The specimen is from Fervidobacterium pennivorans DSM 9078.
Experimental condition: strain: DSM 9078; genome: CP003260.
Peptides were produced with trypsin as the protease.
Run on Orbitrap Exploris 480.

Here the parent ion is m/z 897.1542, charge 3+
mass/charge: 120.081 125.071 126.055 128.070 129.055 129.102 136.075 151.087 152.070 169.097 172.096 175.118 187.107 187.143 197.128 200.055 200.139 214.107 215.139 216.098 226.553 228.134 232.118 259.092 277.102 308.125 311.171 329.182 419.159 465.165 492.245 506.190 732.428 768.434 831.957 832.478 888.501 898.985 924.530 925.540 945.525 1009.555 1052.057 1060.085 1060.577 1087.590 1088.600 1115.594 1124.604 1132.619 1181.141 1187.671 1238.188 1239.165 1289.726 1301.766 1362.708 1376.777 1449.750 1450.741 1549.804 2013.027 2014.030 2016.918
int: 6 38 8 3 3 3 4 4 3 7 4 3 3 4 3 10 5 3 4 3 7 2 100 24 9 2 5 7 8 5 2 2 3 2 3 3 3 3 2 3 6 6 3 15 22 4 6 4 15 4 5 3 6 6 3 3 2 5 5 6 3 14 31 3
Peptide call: LTNLETQNLQSEYREVLLRLEK, probability 90%
Elemental formula: C117H197N33O39
Theoretical neutral mass: 2688.4446 Da
Error: -1.4 ppm
Matched intensity: 24%
Backbone bonds with an ion: 8 of 21
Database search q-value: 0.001
Protein: DNA gyrase subunit A (gyrA, H9UC65)
Position in protein: 447-468
Taxon: Fervidobacterium pennivorans
Observed mass: 2688.441 Da
Residues the ladder does not order: L1-T2, Q10-K22
Identified fragments: 129.10 [y1-H2O], 136.08 [imm Y], 187.14 [a2], 197.13 [b2-H2O], 215.14 [b2], 311.17 [b3-H2O], 329.18 [b3], 831.96 [y13++], 888.50 [y14++], 945.53 [y15++], 1009.56 [y16++], 1060.09 [y17++], 1115.59 [y18-H2O++], 1124.60 [y18++], 1181.14 [y19++], 1301.77 [y10-NH3], 2014.03 [b17-H2O]